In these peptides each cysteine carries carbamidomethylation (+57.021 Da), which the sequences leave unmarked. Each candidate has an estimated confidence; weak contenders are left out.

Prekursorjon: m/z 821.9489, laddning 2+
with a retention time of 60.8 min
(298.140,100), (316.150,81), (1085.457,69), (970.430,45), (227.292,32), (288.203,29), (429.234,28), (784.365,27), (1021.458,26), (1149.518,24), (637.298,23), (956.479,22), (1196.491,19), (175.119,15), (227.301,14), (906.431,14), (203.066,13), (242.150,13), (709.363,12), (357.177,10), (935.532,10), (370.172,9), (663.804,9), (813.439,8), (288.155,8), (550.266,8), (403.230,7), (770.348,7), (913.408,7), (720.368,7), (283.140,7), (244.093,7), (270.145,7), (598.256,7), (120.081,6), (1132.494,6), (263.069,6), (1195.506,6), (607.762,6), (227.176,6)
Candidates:
  PGQSPQLLIYLGSNR - medium
Observed mass: 1641.883 Da
Identified fragments:
175.119 → y1
283.140 → b3
370.172 → b4
709.363 → y6
813.439 → prec-17^2
935.532 → y8

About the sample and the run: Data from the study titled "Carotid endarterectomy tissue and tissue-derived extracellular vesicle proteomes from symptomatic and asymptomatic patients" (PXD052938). Sample species: Homo sapiens. The enzyme used for digestion was trypsin. These are HCD spectra acquired on Orbitrap Exploris 480.